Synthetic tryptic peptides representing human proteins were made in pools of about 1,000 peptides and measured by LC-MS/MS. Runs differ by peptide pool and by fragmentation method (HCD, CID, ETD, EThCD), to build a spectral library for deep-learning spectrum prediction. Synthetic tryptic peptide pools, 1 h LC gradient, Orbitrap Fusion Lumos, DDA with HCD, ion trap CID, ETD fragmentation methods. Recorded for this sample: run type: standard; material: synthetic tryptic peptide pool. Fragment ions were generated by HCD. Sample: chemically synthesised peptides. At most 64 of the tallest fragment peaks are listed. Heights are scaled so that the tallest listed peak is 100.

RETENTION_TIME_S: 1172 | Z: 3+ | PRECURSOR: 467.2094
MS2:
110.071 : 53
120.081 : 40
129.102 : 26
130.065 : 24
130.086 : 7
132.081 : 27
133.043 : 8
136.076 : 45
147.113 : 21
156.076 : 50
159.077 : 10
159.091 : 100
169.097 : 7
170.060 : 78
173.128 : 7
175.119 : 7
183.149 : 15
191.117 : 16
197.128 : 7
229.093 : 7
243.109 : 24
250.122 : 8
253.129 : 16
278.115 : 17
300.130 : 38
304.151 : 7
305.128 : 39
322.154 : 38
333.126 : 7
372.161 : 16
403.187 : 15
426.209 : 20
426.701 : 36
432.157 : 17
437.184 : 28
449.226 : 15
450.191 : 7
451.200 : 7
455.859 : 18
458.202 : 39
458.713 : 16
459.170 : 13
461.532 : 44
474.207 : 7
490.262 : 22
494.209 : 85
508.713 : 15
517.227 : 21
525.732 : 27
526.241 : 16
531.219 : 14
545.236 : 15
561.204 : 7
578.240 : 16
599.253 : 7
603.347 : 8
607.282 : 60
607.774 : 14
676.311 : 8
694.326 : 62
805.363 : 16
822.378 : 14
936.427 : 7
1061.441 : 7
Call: WYNNQSLGHGSH
Confidence: near certain
Modifications: none
Chemical formula: C61H82N20O19
Error: -0.1 ppm
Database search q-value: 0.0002
Measured neutral mass: 1398.606 Da
Residues the ladder does not order: W1-Y2
Fragment matches: y1 156.076, y2 243.109, y3 300.130, y4 437.184, y5 494.209, y6^2 304.151, y7 694.326, y8 822.378, y9 936.427, y10^2 525.732, b4 578.240, y7-18 676.311, y8-17 805.363, y8-17^2 403.187, y10-17^2 517.227, b4-17 561.204, a2 322.154, precursor-17^3 461.532, internal-NN 229.093, internal-YN-28 250.122, internal-YN 278.115, imm(H) 110.071, imm(Y) 136.076, imm(W) 159.091, y10^2+i 526.241